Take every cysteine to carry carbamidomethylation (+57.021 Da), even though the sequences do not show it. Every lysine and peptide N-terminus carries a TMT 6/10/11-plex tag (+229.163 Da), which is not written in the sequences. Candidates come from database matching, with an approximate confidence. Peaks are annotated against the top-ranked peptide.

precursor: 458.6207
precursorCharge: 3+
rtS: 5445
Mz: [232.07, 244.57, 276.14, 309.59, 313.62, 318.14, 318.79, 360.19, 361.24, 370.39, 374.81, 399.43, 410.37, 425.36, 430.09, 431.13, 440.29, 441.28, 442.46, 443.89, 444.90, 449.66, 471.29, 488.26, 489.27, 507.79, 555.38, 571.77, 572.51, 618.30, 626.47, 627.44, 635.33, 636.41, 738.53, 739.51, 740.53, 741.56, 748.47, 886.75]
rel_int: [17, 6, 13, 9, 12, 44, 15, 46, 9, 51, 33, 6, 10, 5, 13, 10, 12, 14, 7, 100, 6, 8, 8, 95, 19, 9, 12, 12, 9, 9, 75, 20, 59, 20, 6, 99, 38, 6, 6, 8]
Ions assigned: {"y2+ +GR": 232.07, "y3+ +Q": 360.19, "y4+ +Q": 488.26, "y4++": 244.57, "y5+ +F": 635.33, "y5++": 318.14, "y6+ +L": 748.47, "y6++": 374.81, "y7++ +A": 410.37, "b3+ +VIL": 555.38, "b4+ +A": 626.47, "b5+ +L": 739.51, "b5++": 370.39, "b6++ +F": 443.89, "b7++ +Q": 507.79, "b8++ +Q": 571.77, "y4-NH3+": 471.29, "y5-NH3+": 618.30, "y3+ iso1": 361.24, "y4+ iso1": 489.27, "b4+ iso1": 627.44, "y5+ iso1": 636.41, "b5+ iso1": 740.53}
Candidate: VILALFQQGR, probability 0.99
Modified residues: only the fixed ones
Formula: C61[13C]4H109N16[15N]O15
Precursor mass error: +0.7 ppm
Precursor neutral mass: 1372.840 Da

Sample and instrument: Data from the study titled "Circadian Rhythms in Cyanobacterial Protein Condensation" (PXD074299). This one is from Synechococcus elongatus PCC 7942 = FACHB-805. The study asks how the circadian clock controls glycogen metabolism in the cyanobacterium Synechococcus elongatus PCC 7942, focusing on rhythmic condensation of glycogen synthase GlgA. Cells collected at dawn and dusk were separated into insoluble pellet and soluble supernatant fractions, and their proteomes were compared by TMT-labelled quantitative proteomics. Experimental condition: strain: PCC 7942; time: dusk; extract: insoluble pellet fraction. Protease: trypsin. Recorded with CID fragmentation (instrument: Orbitrap Fusion Lumos). Expect fragment mass errors of up to 0.5 m/z.